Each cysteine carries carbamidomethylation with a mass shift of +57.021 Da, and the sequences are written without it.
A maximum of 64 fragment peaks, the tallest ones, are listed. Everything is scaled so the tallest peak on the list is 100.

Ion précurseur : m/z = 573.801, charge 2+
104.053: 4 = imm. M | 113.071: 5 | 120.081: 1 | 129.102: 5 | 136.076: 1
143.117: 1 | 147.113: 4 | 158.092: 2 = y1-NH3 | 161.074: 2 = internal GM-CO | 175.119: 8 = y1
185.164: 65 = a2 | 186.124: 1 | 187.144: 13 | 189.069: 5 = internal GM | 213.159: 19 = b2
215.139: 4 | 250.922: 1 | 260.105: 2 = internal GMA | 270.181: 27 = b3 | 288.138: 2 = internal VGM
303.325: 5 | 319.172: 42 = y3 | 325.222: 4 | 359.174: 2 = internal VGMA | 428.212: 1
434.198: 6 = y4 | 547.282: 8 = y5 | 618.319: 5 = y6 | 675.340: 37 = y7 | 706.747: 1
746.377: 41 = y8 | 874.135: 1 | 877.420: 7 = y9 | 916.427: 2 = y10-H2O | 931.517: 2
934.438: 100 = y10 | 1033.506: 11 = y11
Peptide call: IVGMAGALDGSR
Confidence: 99%
Alternative assignments: nothing close
Formula: C47H83N15O16S
Calculated monoisotopic mass: 1145.5863 Da
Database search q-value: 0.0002
Order not shown by the fragments: G10-S11

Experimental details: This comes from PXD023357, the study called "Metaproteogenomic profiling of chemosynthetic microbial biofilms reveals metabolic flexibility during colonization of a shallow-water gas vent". Sample conditions: organism: microbial mat metagenome (Epsilon- and Gammaproteobacteria); material: filamentous microbial biofilm; setting: shallow-water marine gas vent, about 3 m depth; extract: total protein, Laemmli buffer and urea, in-gel trypsin digest; method: label-free nanoLC-MS/MS, C18, Q Exactive HF, data-dependent acquisition. Peptides were produced with trypsin as the protease.